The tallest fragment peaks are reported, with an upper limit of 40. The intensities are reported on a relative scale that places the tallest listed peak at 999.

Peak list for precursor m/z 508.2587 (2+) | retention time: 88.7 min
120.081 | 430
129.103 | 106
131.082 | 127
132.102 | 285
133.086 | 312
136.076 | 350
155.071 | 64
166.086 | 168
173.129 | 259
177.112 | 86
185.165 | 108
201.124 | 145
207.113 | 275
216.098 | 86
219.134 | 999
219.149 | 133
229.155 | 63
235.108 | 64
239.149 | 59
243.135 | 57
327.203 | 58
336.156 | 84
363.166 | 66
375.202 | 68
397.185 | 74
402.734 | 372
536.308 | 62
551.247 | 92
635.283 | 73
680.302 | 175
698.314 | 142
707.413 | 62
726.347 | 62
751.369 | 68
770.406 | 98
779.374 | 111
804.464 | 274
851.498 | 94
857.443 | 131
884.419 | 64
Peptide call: AYTSQFVSL, probability 99%
Monoisotopic mass: 1014.5022 Da | Mass error: +0.6 ppm | Protein: Glutamine--fructose-6-phosphate aminotransferase [isomerizing] 1 (GFPT1, Q06210) | Residues: 495-503 | Organism: Homo sapiens | Observed mass: 1014.503 Da | Order taken from the database: A1-Y2, S4-Q5
Fragment matches: 132.102 y1+; 219.134 y2+; 235.108 b2+; 336.156 b3+; 551.247 b5+; 698.314 b6+; 884.419 b8+; 201.124 y2-H2O+; 680.302 b6-H2O+; 779.374 b7-H2O+; 207.113 a2+; 216.098 int. SQ; 363.166 int. SQF; 375.202 int. QFV; 120.081 Imm-F; 136.076 Imm-Y

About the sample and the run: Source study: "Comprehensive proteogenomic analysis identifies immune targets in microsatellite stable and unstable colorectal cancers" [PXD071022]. The sample comes from Homo sapiens. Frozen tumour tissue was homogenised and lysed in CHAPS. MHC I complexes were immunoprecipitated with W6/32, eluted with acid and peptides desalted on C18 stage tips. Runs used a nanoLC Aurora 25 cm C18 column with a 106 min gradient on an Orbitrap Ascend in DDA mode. Recorded for this sample: material: primary tumor tissue (large intestine); clinical group: colorectal adenocarcinoma; extract: HLA class I peptides (W6/32 immunoprecipitation). Enzyme: none (no digestion step). The measurements were made on Orbitrap Ascend.